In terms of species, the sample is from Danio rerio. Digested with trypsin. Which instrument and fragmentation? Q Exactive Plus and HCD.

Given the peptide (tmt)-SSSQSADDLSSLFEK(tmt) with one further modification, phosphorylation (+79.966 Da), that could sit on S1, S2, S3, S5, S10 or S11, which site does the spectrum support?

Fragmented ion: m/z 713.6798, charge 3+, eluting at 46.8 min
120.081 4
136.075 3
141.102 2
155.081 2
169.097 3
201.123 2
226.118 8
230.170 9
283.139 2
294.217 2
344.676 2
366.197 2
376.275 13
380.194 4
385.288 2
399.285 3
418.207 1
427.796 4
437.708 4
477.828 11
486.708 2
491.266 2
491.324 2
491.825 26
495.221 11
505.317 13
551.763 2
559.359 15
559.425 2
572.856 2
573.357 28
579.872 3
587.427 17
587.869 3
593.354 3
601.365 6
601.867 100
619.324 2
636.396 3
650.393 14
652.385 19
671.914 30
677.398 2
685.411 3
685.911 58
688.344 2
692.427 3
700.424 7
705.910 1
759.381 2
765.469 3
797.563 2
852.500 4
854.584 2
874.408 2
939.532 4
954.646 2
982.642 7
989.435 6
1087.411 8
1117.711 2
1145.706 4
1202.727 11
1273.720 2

Localization to S5 is in line with b3 at 491.266 and b4 at 619.324; localization to S3 is not. The assignment to S5 agrees with b3 at 491.266 and b4 at 619.324, while the assignment to S2 does not. Ion evidence (b3 at 491.266 and b4 at 619.324) fits S5, not S1. S5 is the modified position, so the peptide reads (tmt)-SSSQS(ph)ADDLSSLFEK(tmt).

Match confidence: 99%
Fragment matches: y3 = 652.385; y2 = 505.317; y1 = 376.275; whole tag = 230.170; b8 = 1087.411; b8-H3PO4 = 989.435; imm(F) = 120.081; y5 = 852.500; y6 = 939.532; y4 = 765.469; b4 = 619.324; b3 = 491.266; b5-H3PO4 = 688.344; b6-H3PO4 = 759.381; b7-H3PO4 = 874.408